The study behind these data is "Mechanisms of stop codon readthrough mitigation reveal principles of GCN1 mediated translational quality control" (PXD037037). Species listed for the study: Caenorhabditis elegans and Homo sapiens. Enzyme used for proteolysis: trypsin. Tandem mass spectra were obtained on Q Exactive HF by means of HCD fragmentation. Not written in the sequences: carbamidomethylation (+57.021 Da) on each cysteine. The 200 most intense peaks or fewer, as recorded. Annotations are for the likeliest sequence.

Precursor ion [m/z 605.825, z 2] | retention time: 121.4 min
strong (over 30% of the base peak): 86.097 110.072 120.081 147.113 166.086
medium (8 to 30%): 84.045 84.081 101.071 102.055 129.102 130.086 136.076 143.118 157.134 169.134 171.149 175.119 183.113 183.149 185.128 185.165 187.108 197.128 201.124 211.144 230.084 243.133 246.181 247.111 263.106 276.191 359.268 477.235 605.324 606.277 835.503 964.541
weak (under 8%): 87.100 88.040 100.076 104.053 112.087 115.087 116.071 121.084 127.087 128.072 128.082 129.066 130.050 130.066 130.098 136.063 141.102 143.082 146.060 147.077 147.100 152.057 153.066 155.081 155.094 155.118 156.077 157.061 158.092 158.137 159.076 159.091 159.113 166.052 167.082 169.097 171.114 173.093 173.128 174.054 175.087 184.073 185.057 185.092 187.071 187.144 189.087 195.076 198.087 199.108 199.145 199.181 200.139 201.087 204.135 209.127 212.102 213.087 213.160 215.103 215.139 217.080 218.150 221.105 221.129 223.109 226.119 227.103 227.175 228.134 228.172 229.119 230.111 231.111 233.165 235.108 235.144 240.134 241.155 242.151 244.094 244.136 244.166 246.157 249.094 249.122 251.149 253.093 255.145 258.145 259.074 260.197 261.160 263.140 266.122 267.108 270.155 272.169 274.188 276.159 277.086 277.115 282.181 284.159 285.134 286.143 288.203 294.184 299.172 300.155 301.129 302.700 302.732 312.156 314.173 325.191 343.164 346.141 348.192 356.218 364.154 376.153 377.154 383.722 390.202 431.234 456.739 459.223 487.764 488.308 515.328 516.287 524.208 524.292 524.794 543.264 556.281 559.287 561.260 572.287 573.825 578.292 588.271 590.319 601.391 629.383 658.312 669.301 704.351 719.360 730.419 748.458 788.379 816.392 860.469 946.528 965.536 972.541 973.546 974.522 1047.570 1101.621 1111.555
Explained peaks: y1 = 147.11 | y2 = 246.18 | y3 = 359.27 | y4 = 488.31 | y5 = 601.39 | y6 = 748.46 | y7 = 835.50 | y8 = 964.54 | y9 = 1111.56 | y9^2+ = 556.28 | b2 = 247.11 | b3 = 376.15 | y1-H2O = 129.10 | y1-NH3 = 130.09 | y2-H2O = 228.17 | y8-H2O = 946.53 | y9-CH4SO = 1047.57 | y9-CH4SO^2+ = 524.29 | b2-CH4SO = 183.11 | b3-CH4SO = 312.16 | b7-CH4SO = 788.38 | parent-CH4SO^2+ = 573.83 | internal SFL = 348.19 | internal LEI = 356.22 | internal FLE = 390.20 | internal ESFL = 477.24 | E-H2O immonium = 84.05 | K-NH3 immonium = 84.08 | L/I immonium = 86.10 | E immonium = 102.06 | M immonium = 104.05 | F immonium = 120.08 | L/I immonium isotope = 87.10 | F immonium isotope = 121.08 | y9-CH4SO^2+ isotope = 524.79
Sequence: VM(+15.99)ESFLEIVK
Assignment confidence: high, 99%
Modified residues: oxidation on M2; Chemical formula: C55H91N11O17S; Explained intensity: 34%; Bond coverage: 9 of 9; Protein match: Putative UDP-glucuronosyltransferase ugt-47 (ugt-47, Q21706); Species: Caenorhabditis elegans